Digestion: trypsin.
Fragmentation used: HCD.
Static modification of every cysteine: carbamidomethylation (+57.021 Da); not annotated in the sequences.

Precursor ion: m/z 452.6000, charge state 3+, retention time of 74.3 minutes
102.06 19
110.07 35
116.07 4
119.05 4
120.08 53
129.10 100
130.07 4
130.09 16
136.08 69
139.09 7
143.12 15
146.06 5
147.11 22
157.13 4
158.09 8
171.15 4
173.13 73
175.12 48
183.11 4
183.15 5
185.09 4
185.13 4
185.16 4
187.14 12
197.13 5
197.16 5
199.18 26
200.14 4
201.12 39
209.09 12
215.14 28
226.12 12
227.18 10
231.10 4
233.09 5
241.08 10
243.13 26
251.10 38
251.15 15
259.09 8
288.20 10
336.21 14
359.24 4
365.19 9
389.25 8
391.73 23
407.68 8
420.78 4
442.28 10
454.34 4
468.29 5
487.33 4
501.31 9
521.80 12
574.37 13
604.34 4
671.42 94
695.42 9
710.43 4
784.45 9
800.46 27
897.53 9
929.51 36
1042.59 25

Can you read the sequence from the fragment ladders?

For precursor m/z 452.6000 and charge 3+: neutral mass 1354.778 Da.

In the y series, reading runs from the C-terminus and begins at water plus a proton (19.018):
y1 175.12: +156.10 = R
y2 288.20: +113.08 = L/I
y3 359.24: +71.04 = A
y4 487.33: +128.09 = K
y5 574.37: +87.04 = S
y6 671.42: +97.05 = P
y7 800.46: +129.04 = E
y8 929.51: +129.05 = E
y9 1042.59: +113.08 = L/I
What remains between the final y ion and the whole peptide (MH+)? 313.20 = residues not identified by this step

Result: [313.20 Da]LEEPSKALR, incomplete where a mass is shown. Read L as L or I.

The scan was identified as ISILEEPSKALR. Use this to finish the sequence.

The gap of 313.20 is ISI, calculated 313.200.
Peptide mass: 1354.782 Da (calculated).

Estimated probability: 0.99
Peak assignments:
102.06,imm(E)
158.09,y1-NH3
173.13,a2
175.12,y1
183.11,b2-H2O
201.12,b2
288.20,y2
336.21,y6²⁺
359.24,y3
391.73,y7-H2O²⁺
487.33,y4
521.80,y9²⁺
574.37,y5
671.42,y6
800.46,y7
929.51,y8
1042.59,y9